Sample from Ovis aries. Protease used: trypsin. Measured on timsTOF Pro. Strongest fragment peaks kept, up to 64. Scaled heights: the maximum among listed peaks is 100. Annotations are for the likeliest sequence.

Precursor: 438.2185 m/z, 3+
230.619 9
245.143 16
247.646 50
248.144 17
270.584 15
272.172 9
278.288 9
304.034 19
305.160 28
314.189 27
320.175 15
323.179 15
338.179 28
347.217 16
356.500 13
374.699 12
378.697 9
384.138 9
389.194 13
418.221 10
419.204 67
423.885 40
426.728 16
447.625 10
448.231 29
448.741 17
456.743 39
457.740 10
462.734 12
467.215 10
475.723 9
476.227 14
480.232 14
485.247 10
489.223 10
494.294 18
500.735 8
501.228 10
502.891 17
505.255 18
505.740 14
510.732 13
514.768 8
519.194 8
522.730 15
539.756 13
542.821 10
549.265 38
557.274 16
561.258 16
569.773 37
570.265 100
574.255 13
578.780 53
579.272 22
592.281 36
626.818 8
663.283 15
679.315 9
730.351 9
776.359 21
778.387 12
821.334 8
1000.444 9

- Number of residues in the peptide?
  9 residues long.

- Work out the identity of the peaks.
  y3^2+ +YRR: 247.65
y4^2+ +D: 305.16
y6^2+ +FR: 456.74
y8^2+ +ED: 578.78
b8^2+: 569.77
y4-NH3: 592.28
y5-NH3^2+: 374.70
y6-NH3^2+: 448.23
y7-H2O^2+: 505.26
y7-NH3^2+: 505.74
y8-NH3^2+: 570.27
b8-NH3^2+: 561.26
int DFR: 419.20

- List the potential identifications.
  (+43.01)-LEDFRDYRR, probability 0.85 or something unlisted, probability 0.15

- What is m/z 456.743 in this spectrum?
  The signal at m/z 456.743 is annotated y6^2+: the last 6 residues (FRDYRR), charge 2+.

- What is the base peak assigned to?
  The ion y8-NH3^2+ gives the peak at m/z 570.265; it corresponds to the last 8 residues (EDFRDYRR), charge 2+ after loss of ammonia.

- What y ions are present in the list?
  y3, y4, y6 and y8.

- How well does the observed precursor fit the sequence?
  Calculated m/z 438.2179 implies an error of +1.3 ppm.